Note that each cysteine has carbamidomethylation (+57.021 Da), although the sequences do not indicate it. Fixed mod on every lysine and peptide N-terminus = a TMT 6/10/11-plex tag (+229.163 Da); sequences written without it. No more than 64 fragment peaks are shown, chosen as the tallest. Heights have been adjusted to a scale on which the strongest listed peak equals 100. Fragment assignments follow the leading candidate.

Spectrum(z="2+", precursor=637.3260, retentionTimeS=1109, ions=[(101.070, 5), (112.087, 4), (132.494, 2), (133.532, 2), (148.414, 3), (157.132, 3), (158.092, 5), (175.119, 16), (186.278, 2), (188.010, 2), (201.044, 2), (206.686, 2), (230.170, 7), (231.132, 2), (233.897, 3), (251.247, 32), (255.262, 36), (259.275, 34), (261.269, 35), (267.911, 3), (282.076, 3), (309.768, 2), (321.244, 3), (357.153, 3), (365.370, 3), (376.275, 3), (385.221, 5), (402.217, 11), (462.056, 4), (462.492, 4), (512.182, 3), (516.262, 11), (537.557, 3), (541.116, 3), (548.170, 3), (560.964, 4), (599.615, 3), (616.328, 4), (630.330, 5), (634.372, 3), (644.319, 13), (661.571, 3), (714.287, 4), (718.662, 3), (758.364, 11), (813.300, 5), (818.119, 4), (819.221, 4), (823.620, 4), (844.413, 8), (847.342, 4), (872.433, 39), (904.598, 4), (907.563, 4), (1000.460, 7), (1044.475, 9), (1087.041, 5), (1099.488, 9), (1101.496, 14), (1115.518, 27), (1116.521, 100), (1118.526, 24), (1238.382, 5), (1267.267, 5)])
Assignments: y7 at 872.433 | y1 at 175.119 | b4 at 644.319 | b5 at 758.364 | b3 at 516.262 | b2 at 402.217 | b7 at 1000.460 | cleaved tag at 230.170 | y1-NH3 at 158.092 | y5 at 630.330 | imm(Q) at 101.070 | y3-NH3 at 385.221 | imm(R-NH3) at 112.087 | a4 at 616.328 | int. NQN at 357.153
First choice: GDNQNNQVR
How sure: secure
Lower-ranked matches: none
PTMs: only the fixed ones; Calculated mass: 1272.6374 Da; Precursor error: +0.1 ppm; Intensity explained: 24%; Bond coverage: 6 of 8; Protein match: Matrin-type domain-containing protein (MGAL_10B071725, A0A8B6D482); Neutral mass: 1272.637 Da

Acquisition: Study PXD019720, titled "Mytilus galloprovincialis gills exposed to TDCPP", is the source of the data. Sampled organism(s): Mytilus galloprovincialis. Sample conditions: run type: fraction series; material: gills; mixed conditions: control, solvent control (acetone) and TDCPP 10 µg/L at 7 and 28 days; extract: high pH reversed-phase peptide fraction; fraction: fraction 1. Cleavage enzyme: trypsin. The peptides were measured on LTQ Orbitrap Elite.